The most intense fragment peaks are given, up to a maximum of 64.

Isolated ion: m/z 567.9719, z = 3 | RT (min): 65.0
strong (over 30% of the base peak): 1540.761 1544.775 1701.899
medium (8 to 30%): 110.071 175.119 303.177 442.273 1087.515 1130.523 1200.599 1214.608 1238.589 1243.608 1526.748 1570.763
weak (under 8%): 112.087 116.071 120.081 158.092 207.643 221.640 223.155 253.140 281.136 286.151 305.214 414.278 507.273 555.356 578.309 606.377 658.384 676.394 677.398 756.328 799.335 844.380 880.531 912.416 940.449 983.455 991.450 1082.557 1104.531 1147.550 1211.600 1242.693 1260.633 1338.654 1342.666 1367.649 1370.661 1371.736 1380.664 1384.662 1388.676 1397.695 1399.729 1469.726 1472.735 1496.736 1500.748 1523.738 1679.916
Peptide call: [TMTpro]-HIFALFNTEQR with a sodium ion in place of a proton (+21.982 Da); the site is not settled
Match confidence: uncertain, 40%
Marked peaks:
175.119 → y1
303.177 → y2
1147.550 → y9
1260.633 → y10
442.273 → b1
221.640 → b1^2+
555.356 → b2
1399.729 → b9
158.092 → y1-NH3
286.151 → y2-NH3
799.335 → y6-NH3
912.416 → y7-NH3
983.455 → y8-NH3
1130.523 → y9-NH3
1243.608 → y10-NH3
414.278 → a1
1371.736 → a9
1701.899 → precursor
110.071 → immonium H
112.087 → immonium R-NH3
120.081 → immonium F
305.214 → cleaved tag

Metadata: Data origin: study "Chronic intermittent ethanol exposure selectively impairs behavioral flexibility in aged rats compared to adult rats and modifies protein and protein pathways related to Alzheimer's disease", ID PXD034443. The sample comes from Rattus norvegicus. Sample conditions: material: hippocampus; time: aged (70 weeks old at start); tmt mix: ethanol gavage and water gavage rats; fraction: 21. The peptides come from proteins digested with trypsin. Instrument used: Q Exactive HF.